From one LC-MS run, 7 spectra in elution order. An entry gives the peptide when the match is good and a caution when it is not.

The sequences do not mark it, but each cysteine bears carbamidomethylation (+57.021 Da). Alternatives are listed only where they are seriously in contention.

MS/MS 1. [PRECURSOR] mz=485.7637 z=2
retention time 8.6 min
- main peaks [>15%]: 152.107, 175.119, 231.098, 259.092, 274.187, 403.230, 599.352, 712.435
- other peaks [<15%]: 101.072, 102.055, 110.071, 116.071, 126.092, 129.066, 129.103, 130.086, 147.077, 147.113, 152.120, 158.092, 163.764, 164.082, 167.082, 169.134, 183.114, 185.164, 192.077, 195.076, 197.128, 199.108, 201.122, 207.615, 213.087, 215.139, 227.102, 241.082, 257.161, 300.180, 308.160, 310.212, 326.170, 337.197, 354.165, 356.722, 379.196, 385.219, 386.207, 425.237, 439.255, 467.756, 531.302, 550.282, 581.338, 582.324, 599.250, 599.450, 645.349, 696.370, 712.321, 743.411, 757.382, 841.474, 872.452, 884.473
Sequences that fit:
#1 EEIK[Crotonyl]EVR [firm, 99%]
Identified fragments: y1 at 175.119; y2 at 274.187; y3 at 403.230; y4 at 599.352; y4(2+) at 300.180; y5 at 712.435; y5(2+) at 356.722; y6 at 841.474; b2 at 259.092; y1-NH3 at 158.092; y2-NH3 at 257.161; y3-H2O at 385.219; y3-NH3 at 386.207; y4-H2O at 581.338; y4-NH3 at 582.324; b2-H2O at 241.082; b3-H2O at 354.165; b4-H2O at 550.282; a1 at 102.055; a2 at 231.098; internal K[Crotonyl]E-H2O at 308.160; internal IK[Crotonyl] at 310.212; internal K[Crotonyl]E at 326.170; internal K[Crotonyl]EV at 425.237; internal EIK[Crotonyl] at 439.255

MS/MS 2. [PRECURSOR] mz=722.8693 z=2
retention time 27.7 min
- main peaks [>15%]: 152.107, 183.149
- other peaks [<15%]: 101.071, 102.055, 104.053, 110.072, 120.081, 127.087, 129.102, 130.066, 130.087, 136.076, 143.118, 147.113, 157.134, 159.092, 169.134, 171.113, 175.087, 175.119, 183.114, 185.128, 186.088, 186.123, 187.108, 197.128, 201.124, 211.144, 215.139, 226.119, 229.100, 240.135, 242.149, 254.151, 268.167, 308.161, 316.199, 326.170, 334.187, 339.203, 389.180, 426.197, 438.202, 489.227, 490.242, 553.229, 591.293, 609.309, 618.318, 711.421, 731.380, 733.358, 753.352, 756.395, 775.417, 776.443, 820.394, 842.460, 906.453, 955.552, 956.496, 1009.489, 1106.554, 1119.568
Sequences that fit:
#1 DNK[Crotonyl]LMAITPAM[Oxidation]R [good, 90%]
Identified fragments: y1 at 175.119; y4 at 490.242; y5 at 591.293; y7 at 775.417; y8 at 906.453; b3 at 426.197; y8-CH4SO at 842.460; b10-NH3 at 1106.554; imm M at 104.053

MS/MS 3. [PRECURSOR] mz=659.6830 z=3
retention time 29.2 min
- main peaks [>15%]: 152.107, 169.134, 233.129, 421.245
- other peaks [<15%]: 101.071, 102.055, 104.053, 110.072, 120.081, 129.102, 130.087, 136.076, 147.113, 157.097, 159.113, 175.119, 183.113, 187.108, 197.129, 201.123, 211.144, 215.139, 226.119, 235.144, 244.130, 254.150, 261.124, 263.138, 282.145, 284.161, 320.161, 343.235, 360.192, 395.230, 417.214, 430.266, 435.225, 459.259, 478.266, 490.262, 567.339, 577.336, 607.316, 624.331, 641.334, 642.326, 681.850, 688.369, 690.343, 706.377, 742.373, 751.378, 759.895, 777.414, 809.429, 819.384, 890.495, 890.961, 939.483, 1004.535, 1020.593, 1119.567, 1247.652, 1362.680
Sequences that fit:
#1 VPYVGVDKDNLAEFSK[Crotonyl]K [firm, 99%]
Identified fragments: y1 at 147.113; y2 at 343.235; y3 at 430.266; y4 at 577.336; y5 at 706.377; y6 at 777.414; y7 at 890.495; y8 at 1004.535; y9 at 1119.567; y10 at 1247.652; y10(2+) at 624.331; y11 at 1362.680; y11(2+) at 681.850; y13(2+) at 759.895; y14(2+) at 809.429; y15(2+) at 890.961; y16(2+) at 939.483; b2 at 197.129; b3 at 360.192; b4 at 459.259; y1-H2O at 129.102; y1-NH3 at 130.087; y5-H2O at 688.369; y13-NH3(2+) at 751.378; a2 at 169.134; internal YVG at 320.161; internal PYVG at 417.214; imm E at 102.055; imm F at 120.081; imm Y at 136.076

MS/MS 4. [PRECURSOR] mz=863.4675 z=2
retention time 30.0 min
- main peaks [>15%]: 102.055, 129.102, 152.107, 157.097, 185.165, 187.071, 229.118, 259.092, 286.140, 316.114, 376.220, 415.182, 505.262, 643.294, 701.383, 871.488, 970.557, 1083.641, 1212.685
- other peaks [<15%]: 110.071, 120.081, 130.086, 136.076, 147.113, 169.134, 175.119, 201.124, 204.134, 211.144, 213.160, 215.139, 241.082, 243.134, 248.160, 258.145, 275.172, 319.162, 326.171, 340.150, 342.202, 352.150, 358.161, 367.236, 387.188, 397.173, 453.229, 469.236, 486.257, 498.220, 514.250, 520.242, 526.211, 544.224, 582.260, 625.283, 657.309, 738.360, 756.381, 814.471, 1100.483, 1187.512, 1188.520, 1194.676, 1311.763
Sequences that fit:
#1 VGEEVEIVGIK[Crotonyl]ETQK [firm, 99%]
Identified fragments: y1 at 147.113; y2 at 275.172; y3 at 376.220; y4 at 505.262; y5 at 701.383; y6 at 814.471; y7 at 871.488; y8 at 970.557; y9 at 1083.641; y10 at 1212.685; y11 at 1311.763; b2 at 157.097; b3 at 286.140; b4 at 415.182; b5 at 514.250; b6 at 643.294; b7 at 756.381; y1-NH3 at 130.086; y10-H2O at 1194.676; b4-H2O at 397.173; b6-H2O at 625.283; b7-H2O at 738.360; a2 at 129.102; a3 at 258.145; a4 at 387.188; a5 at 486.257; internal IV-CO at 185.165; internal GE at 187.071; internal EV-CO at 201.124; internal IV at 213.160; internal EI-CO at 215.139; internal EV at 229.118; internal EE-H2O at 241.082; internal EI at 243.134; internal EE at 259.092; internal GEE at 316.114; internal K[Crotonyl]E at 326.171; internal EEV-H2O at 340.150; internal VEI at 342.202; internal EEV at 358.161; internal GIK[Crotonyl] at 367.236; imm E at 102.055

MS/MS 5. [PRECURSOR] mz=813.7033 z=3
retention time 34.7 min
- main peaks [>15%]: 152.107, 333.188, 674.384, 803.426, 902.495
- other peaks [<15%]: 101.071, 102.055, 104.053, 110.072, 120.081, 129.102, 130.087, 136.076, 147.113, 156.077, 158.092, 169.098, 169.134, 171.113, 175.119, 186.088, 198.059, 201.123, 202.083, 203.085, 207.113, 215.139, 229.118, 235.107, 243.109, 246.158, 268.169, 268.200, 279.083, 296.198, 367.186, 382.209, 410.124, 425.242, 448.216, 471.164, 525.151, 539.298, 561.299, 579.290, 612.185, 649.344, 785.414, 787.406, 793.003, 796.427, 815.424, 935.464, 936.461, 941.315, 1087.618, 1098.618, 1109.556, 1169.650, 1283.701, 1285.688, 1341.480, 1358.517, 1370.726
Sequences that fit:
#1 MM[Oxidation]MDSSNQQSNAK[Crotonyl]VELLDSAR [tentative, 50%]
#2 M[Oxidation]MMDSSNQQSNAK[Crotonyl]VELLDSAR [tentative, 45%]
The doubt is over which residue is modified.
Identified fragments for the leading candidate: y1 at 175.119; y2 at 246.158; y3 at 333.188; y4 at 448.216; y5 at 561.299; y6 at 674.384; y7 at 803.426; y8 at 902.495; y9 at 1098.618; y10 at 1169.650; y11 at 1283.701; y12 at 1370.726; b2 at 279.083; b3 at 410.124; b4 at 525.151; b5 at 612.185; b8 at 941.315; b12 at 1341.480; y1-NH3 at 158.092; y7-H2O at 785.414; internal NA at 186.088; internal VE-CO at 201.123; internal SN at 202.083; internal VE at 229.118; internal NQ at 243.109; internal K[Crotonyl]V-CO at 268.200; internal K[Crotonyl]V at 296.198; internal NAK[Crotonyl] at 382.209; internal K[Crotonyl]VE at 425.242; imm Q at 101.071; imm E at 102.055; imm M at 104.053

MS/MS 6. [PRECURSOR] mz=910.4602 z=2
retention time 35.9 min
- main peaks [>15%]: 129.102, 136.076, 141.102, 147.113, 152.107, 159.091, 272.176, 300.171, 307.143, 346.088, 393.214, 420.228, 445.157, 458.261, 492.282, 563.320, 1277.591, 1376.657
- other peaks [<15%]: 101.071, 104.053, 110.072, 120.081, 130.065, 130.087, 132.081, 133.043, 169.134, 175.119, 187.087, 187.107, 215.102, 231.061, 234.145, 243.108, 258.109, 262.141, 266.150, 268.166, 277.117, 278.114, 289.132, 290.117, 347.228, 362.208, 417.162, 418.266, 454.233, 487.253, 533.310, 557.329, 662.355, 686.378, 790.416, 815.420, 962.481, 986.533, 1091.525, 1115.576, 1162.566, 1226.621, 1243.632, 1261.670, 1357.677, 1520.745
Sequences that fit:
#1 LWYNQEK[Crotonyl]QELICK [firm, 99%]
Identified fragments: y1 at 147.113; y2 at 307.143; y3 at 420.228; y4 at 533.310; y5 at 662.355; y6 at 790.416; y7 at 986.533; y8 at 1115.576; y9 at 1243.632; y10 at 1357.677; y11 at 1520.745; b2 at 300.171; y1-H2O at 129.102; y1-NH3 at 130.087; y2-H2O at 289.132; y2-NH3 at 290.117; a2 at 272.176; internal QEK[Crotonyl] at 454.233; imm Q at 101.071; imm C(cam) at 133.043; imm Y at 136.076; imm W at 159.091

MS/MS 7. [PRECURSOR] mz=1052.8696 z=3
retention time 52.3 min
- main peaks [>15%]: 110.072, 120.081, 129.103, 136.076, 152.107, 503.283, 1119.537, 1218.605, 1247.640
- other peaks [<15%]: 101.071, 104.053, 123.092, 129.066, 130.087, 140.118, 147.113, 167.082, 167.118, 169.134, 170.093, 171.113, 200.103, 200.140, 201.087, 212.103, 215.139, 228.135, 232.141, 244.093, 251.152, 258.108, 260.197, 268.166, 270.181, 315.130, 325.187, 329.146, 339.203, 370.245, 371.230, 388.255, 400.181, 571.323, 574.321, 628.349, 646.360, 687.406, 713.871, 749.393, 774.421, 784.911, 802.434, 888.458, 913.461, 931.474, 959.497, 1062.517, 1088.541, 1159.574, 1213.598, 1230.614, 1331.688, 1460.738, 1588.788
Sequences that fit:
#1 VAVFTQGANAEAAK[Crotonyl]AAGAELVGMEDLADQIK [firm, 99%]
Identified fragments: y1 at 147.113; y2 at 260.197; y3 at 388.255; y4 at 503.283; y5 at 574.321; y6 at 687.406; y7 at 802.434; y8 at 931.474; y9 at 1062.517; y10 at 1119.537; y11 at 1218.605; y12 at 1331.688; y13 at 1460.738; y15 at 1588.788; b2 at 171.113; b3 at 270.181; b6 at 646.360; b8 at 774.421; b9 at 888.458; b10 at 959.497; b11 at 1088.541; b12 at 1159.574; b13 at 1230.614; b14(2+) at 713.871; b15(2+) at 749.393; b16(2+) at 784.911; b19(2+) at 913.461; y1-H2O at 129.103; y1-NH3 at 130.087; y3-H2O at 370.245; y3-NH3 at 371.230; b6-H2O at 628.349; b13-NH3 at 1213.598; internal GA at 129.066; internal AAG at 200.103; internal AE at 201.087; internal DQ at 244.093; internal GAE at 258.108; internal AK[Crotonyl] at 268.166; internal NAE at 315.130; internal AGAE at 329.146; internal AAK[Crotonyl] at 339.203; imm Q at 101.071; imm M at 104.053; imm F at 120.081

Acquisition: This one is from Escherichia coli. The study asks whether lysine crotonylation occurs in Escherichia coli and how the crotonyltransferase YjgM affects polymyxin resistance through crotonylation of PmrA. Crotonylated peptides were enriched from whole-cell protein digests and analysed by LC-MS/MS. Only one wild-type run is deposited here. Sample conditions: material: whole-cell protein; genotype: wild type; extract: crotonyl-lysine peptide enrichment. The enzyme used for digestion was trypsin. Instrument and fragmentation method: Q Exactive, HCD.